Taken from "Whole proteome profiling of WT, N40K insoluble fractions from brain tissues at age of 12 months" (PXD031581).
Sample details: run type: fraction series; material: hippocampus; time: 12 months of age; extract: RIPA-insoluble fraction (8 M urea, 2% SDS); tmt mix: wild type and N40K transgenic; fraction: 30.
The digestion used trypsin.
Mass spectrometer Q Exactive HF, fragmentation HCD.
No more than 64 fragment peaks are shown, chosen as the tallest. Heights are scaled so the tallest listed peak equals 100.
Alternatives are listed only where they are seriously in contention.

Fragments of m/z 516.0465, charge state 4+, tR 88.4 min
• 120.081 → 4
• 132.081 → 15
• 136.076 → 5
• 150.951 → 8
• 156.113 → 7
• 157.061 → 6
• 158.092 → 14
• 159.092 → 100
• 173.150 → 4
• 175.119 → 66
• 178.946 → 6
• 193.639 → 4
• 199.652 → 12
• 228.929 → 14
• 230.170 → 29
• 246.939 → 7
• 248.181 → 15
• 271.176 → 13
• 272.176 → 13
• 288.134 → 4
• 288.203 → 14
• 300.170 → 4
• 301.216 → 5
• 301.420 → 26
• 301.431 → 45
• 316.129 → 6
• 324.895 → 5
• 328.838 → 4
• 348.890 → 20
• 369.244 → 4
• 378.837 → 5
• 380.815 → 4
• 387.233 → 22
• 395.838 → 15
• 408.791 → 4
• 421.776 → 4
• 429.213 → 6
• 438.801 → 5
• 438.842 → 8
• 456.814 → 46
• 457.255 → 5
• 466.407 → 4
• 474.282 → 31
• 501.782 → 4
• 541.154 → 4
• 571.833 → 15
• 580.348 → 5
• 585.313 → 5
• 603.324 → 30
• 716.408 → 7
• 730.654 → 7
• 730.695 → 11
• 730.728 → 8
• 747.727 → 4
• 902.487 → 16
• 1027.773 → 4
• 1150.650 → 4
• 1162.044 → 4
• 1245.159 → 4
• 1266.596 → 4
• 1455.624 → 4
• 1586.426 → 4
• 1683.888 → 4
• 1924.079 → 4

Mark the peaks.
- 158.092: y1-NH3
- 159.092: immonium W
- 175.119: y1
- 193.639: b1²⁺
- 230.170: cleaved tag
- 271.176: y2-NH3
- 272.176: internal WL-CO
- 288.134: internal EW-CO
- 288.203: y2
- 300.170: internal WL
- 316.129: internal EW
- 348.890: b5³⁺
- 387.233: b6³⁺
- 429.213: internal WLE
- 457.255: y3-NH3
- 474.282: y3
- 571.833: b6-NH3²⁺
- 580.348: b6²⁺
- 585.313: y4-H2O
- 603.324: y4
- 716.408: y5
- 902.487: y6

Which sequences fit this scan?
1. [+229.1629]-RVSK[+229.1629]DDWLEWLR - 99%

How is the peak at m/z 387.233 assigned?
The signal at m/z 387.233 is annotated b6³⁺: the first 6 residues (RVSKDD), charge 3+.

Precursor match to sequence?
By calculation the m/z is 516.0466, which means an error of -0.2 ppm.

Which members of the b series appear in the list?
b1, b5 and b6.

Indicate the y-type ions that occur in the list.
y1, y2, y3, y4, y5 and y6.